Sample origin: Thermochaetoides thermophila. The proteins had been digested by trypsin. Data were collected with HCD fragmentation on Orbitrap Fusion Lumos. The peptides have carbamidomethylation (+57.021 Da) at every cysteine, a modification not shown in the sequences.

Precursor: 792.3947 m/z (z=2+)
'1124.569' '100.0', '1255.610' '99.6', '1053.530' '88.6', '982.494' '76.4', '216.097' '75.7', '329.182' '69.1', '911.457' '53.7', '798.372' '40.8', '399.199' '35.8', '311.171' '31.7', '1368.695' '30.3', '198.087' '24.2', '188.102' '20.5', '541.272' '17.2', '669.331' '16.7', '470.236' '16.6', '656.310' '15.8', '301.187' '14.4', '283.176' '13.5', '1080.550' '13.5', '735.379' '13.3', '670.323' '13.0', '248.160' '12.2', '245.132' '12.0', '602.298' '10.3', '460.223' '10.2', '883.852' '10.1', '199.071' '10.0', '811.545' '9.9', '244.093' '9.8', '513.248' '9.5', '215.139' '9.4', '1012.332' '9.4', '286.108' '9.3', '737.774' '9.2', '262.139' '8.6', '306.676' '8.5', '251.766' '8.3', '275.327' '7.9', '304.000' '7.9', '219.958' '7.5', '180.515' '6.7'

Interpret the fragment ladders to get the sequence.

The precursor, m/z 792.3947 with charge state 2+, has neutral mass 1582.775 Da.

With water plus a proton (19.018) as the starting point, the y ladder from the C-terminus reads:
y2 262.139: +243.121 = a gap, perhaps D + K, or R + S
y3 399.199: +137.060 = H
y4 470.236: +71.037 = A
y5 541.272: +71.036 = A
y6 669.331: +128.059 = Q
y7 798.372: +129.041 = E
y8 911.457: +113.085 = L/I
y9 982.494: +71.037 = A
y10 1053.530: +71.036 = A
y11 1124.569: +71.039 = A
y12 1255.610: +131.041 = M
y13 1368.695: +113.085 = L/I
Subtracting the last y ion from MH+: 215.09 = a gap, perhaps N + T, or Q + S

b series, read from the N-terminus, starting from a proton (1.007):
b2 216.097: +215.090 = a gap, perhaps N + T, or Q + S
b3 329.182: +113.085 = L/I
b4 460.223: +131.041 = M
b6 602.298: +142.075 = possibly A + A

Combined: <gap 215.090>LMAAALEQAAH<gap 243.121>. These steps give only the mass of each gap. L = Leu or Ile.

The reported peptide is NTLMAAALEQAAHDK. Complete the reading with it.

215.090 = NT (calculated 215.091)
243.121 = DK (calculated 243.122)
Its calculated mass is 1582.777 Da, and the precursor gives 1582.775.

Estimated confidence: 0.99
Peaks accounted for: 188.10 = a2, 198.09 = b2-H2O, 199.07 = b2-NH3, 215.14 = int TL, 216.10 = b2, 245.13 = int LM, 262.14 = y2, 301.19 = a3, 311.17 = b3-H2O, 329.18 = b3, 399.20 = y3, 460.22 = b4, 470.24 = y4, 513.25 = b5-H2O, 541.27 = y5, 602.30 = b6, 656.31 = b7-NH3, 669.33 = y6, 735.38 = y14^2, 798.37 = y7, 911.46 = y8, 982.49 = y9, 1053.53 = y10, 1124.57 = y11, 1255.61 = y12, 1368.70 = y13